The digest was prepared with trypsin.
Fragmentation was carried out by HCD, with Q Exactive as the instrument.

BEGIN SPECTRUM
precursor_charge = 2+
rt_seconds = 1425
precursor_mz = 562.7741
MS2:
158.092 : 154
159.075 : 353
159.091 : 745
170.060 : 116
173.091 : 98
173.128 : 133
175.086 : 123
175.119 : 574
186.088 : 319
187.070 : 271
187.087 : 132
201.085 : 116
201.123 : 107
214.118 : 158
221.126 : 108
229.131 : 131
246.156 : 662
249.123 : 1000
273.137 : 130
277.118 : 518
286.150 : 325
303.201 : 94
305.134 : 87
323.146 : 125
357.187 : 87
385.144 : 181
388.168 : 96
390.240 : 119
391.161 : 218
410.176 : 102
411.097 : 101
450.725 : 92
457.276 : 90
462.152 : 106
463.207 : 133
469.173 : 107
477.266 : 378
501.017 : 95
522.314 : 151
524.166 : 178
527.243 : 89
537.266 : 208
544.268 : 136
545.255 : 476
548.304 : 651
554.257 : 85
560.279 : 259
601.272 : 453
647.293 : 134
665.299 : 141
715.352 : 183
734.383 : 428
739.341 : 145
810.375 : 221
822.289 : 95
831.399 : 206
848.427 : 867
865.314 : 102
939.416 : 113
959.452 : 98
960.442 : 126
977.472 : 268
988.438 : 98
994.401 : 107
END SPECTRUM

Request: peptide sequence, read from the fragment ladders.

Precursor m/z = 562.7741, charge = 2+, neutral mass = 1123.534 Da.

Series: y; read from: C-terminus; start: water plus a proton (19.018):
y 303.201: +284.183 = maybe K + R; order not shown
y 477.266: +174.065 = possibly S + S
y 548.304: +71.038 = A
y 734.383: +186.079 = W
y 848.427: +114.044 = N
y 977.472: +129.045 = E
Mass difference, last y ion to MH+: 147.07 = F

b ladder, read from the N-terminal end, beginning with a proton (1.007):
b2 277.118: +276.111 = maybe E + F; order not shown
b3 391.161: +114.043 = N

Combined: FENWA<174.065><284.183>. These steps give only the mass of each gap.

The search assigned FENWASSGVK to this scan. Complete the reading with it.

174.065 Da is SS, whose residues add up to 174.064.
284.183 Da is GVK, whose residues add up to 284.185.
Whole peptide: calculated 1123.530 Da, measured 1123.534.

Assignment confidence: 99%
Labelled peaks: 249.123 a2, 848.427 y8, 159.091 immonium W, 548.304 y6, 277.118 b2, 734.383 y7, 477.266 y5, 159.075 int(AS), 977.472 y9, 391.161 b3, 831.399 y8-NH3, 960.442 y9-NH3, 959.452 y9-H2O, 303.201 y3, 554.257 parent-NH3++